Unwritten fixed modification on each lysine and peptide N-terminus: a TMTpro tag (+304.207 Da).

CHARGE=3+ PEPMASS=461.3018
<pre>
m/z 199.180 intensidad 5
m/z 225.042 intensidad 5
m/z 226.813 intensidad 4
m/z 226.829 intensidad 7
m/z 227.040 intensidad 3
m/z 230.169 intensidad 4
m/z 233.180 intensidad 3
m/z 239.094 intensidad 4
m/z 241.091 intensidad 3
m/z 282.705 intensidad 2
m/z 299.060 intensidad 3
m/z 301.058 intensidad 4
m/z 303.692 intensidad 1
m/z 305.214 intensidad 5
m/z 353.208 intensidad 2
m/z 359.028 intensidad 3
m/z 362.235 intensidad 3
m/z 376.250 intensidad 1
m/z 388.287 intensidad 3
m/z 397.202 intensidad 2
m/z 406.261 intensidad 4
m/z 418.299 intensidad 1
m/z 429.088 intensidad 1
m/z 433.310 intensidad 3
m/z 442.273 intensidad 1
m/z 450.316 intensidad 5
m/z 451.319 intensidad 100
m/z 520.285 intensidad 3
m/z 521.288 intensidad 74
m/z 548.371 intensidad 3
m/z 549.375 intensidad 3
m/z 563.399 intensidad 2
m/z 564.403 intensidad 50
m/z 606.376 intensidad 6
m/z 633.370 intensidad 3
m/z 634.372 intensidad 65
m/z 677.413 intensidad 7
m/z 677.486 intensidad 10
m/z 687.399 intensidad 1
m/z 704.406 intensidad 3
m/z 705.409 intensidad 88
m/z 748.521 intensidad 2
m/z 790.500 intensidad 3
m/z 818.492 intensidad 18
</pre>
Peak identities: y2^2 = 282.705, whole tag = 305.214, b1 = 406.261, y1-H2O = 433.310, y1 = 451.319, b2 = 521.288, y2 = 564.403, a3 = 606.376, b3 = 634.372, a4 = 677.413, y3 = 677.486, b4-H2O = 687.399, b4 = 705.409, y4 = 748.521, a5 = 790.500, b5 = 818.492
Proposed peptides:
1) TDIALIK (95%)
Mods: only the fixed ones | Molecular formula: C51[13C]14H114N10[15N]4O17 | Monoisotopic mass: 1380.8837 Da | Mass error: -0.1 ppm | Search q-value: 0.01 | Protein: Probable periplasmic serine endoprotease DegP-like (algY, Q6MJH7) | Measured neutral mass: 1380.884 Da | Order taken from the database: none

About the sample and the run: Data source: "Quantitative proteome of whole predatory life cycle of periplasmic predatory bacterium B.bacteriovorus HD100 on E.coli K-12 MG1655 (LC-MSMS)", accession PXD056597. Organism of origin: Bdellovibrio bacteriovorus HD100. Conditions of this sample: strain: HD100 and K-12 MG1655; material: cell pellet; genotype: wild type; medium: Ca/HEPES buffer. Protein digestion was performed with trypsin. Mass spectrometer used: Orbitrap Fusion Lumos.